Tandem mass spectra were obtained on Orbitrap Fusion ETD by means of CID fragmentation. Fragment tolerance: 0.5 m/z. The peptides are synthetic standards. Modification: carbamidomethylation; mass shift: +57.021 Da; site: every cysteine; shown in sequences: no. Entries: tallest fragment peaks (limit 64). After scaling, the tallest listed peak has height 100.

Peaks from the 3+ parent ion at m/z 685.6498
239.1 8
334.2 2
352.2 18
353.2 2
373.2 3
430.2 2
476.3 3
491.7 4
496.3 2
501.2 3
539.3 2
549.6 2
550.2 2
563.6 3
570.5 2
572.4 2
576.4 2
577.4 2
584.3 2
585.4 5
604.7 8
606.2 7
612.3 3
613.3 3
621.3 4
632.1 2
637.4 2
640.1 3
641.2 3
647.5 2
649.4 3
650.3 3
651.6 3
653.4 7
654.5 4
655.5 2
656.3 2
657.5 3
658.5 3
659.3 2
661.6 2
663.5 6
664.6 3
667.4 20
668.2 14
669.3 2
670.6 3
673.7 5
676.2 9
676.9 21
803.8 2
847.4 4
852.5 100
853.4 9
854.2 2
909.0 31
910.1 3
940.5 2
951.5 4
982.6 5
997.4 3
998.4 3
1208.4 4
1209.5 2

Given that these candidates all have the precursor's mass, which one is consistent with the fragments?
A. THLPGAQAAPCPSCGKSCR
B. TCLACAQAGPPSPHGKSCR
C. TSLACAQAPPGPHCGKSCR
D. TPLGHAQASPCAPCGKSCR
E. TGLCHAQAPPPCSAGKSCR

A: THLPGAQAAPCPSCGKSCR. Matched b and y ions per candidate: 16 for A, 4 for B, 7 for C, 6 for D and 3 for E.

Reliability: 99%
Fragment ions:
b2: 239.1
b3-H2O: 334.2
b3: 352.2
y4: 550.2
y10++: 604.7
y12++: 676.2
b9: 847.4
y16++: 852.5
y17++: 909.0
y8: 951.5
y10: 1208.4
y10 13C: 1209.5